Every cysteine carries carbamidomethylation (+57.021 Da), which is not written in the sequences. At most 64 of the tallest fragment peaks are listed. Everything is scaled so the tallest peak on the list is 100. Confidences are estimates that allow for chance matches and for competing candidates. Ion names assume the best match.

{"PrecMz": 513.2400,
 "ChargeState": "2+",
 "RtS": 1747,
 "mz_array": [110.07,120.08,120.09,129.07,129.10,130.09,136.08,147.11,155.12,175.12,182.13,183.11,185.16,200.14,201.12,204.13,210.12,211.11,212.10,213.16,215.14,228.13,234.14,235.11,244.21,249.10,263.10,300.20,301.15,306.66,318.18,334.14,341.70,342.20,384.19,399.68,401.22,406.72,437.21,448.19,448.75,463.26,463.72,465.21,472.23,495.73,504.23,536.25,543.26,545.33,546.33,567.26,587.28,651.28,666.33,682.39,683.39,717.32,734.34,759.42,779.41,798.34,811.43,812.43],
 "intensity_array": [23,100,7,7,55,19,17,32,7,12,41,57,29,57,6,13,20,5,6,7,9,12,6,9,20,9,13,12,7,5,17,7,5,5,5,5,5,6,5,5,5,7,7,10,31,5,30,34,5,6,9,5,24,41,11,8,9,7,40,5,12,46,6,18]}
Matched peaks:
147.11 → y1 +K
204.13 → y2 +G
318.18 → y3 +N
465.21 → y4 +M(+15.99)
536.25 → y5 +A
651.28 → y6 +D
798.34 → y7 +F
399.68 → y7^2
228.13 → b2 +QV
129.10 → y1-H2O
130.09 → y1-NH3
301.15 → y3-NH3
401.22 → y4-CH4SO
448.19 → y4-NH3
587.28 → y6-CH4SO
734.34 → y7-CH4SO
210.12 → b2-H2O
211.11 → b2-NH3
543.26 → b5-H2O
200.14 → a2
504.23 → precursor-H2O^2
235.11 → int. FD-CO
263.10 → int. FD
334.14 → int. FDA
120.08 → immonium F
Proposed peptide: QVFDAM(+15.99)NGK [99%]
Mods: oxidation on M6
Formula: C43H68N12O15S
Monoisotopic mass: 1024.4648 Da
Precursor mass error: +0.6 ppm
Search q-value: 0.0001
Residues whose order the peaks leave open: Q1-V2

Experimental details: The sample was sourced from Entamoeba histolytica HM-1:IMSS. Digestion enzyme: trypsin. Instrument for these spectra: Orbitrap Fusion Lumos.